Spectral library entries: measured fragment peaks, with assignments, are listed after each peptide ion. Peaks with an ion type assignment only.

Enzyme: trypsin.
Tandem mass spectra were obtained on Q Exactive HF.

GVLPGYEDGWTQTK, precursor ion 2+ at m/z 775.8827
641.2918:100 (y11^2),1281.5811:28 (y11),1184.5333:15 (y10),1394.6746:11 (y12),964.4347:7 (y8),477.2751:5 (y4)
835.4011:5 (y7),1127.4950:4 (y9),720.3782:4 (y6),270.1788:4 (b3),663.3514:4 (y5),376.2257:4 (y3)
716.3652:3 (b7)
Certainty: high

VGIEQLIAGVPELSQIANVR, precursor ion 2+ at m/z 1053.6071
1126.6328:100 (y10),1353.7335:24 (y13),1466.8234:21 (y14),980.5760:20 (b10),1282.7020:14 (y12),753.4480:8 (b7)
881.5126:8 (b9),612.3744:5 (a6),640.3668:4 (b6),1225.6946:4 (y11),824.5013:4 (b8),527.2778:4 (b5)
725.4111:4 (y14-17^2),900.5437:3 (y8),623.3443:3 (b6-17),242.1503:3 (int(QL)),572.3565:3 (y5),700.3996:3 (y6)
622.3516:2 (b6-18),258.1082:2 (int(EQ)),381.2137:2 (b4-18),399.2273:2 (b4),459.2621:2 (y4),796.4904:2 (a8)
Certainty: high

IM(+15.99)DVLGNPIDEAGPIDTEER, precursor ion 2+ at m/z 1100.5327
1441.6898:100 (y13),916.4359:46 (y8),987.4801:27 (y9),475.2209:24 (b4),1231.5446:23 (y11),534.2520:19 (y4)
376.1563:17 (b3),859.4228:16 (y7),649.2798:12 (y5),742.3370:11 (b7-17),759.3669:8 (b7),645.3272:6 (b6)
261.1239:6 (b2),1284.5972:6 (b12),1423.6755:6 (y13-18),969.5022:5 (b9),1116.5022:5 (y10),1091.5333:5 (prec-18^2)
304.1665:5 (y2),695.3677:4 (b7-64),588.3055:4 (b5),560.3112:4 (a5),721.3535:3 (y13^2),1084.5188:3 (b10)
433.2008:3 (y3)
Certainty: high

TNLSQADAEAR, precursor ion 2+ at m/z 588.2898
847.3937:100 (y8),632.3005:45 (y6),760.3560:43 (y7),960.4792:35 (y9),216.0964:28 (b2),561.2650:21 (y5)
329.1811:14 (b3),446.2360:8 (y4),246.1567:7 (y2),416.2148:6 (b4),742.3412:6 (y7-18),743.3262:5 (y7-17)
830.3790:5 (y8-17),942.4574:5 (y9-18),399.1954:4 (b4-17),615.3064:4 (b6),579.7679:3 (prec-17^2),829.3801:3 (y8-18)
375.1956:3 (y3),801.3701:3 (b8),544.2748:2 (b5),730.3431:2 (b7),537.7546:2 (y10^2),371.6763:2 (y7-18^2)
526.2684:2 (b5-18),471.7377:2 (y9-18^2),597.2977:2 (b6-18),1057.4926:2 (y10-17)
Certainty: high

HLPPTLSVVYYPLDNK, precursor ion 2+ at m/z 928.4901
803.4309:100 (y14^2),251.1505:32 (b2),223.1555:19 (a2),586.3094:12 (y5),261.1549:9 (y2),1270.6998:8 (b11)
1587.8483:7 (y14-18),569.2950:5 (y5-17),1011.5098:5 (y8),409.2443:5 (int(LPPT)),496.2794:4 (int(PPTLS)),749.3784:4 (y6)
1310.6862:4 (y11),1107.6414:3 (b10),1197.6132:3 (y10),110.0702:3 (imm H),912.4439:3 (y7),568.3171:2 (y5-18)
659.3861:2 (b6),944.5624:2 (b9)
Certainty: fairly high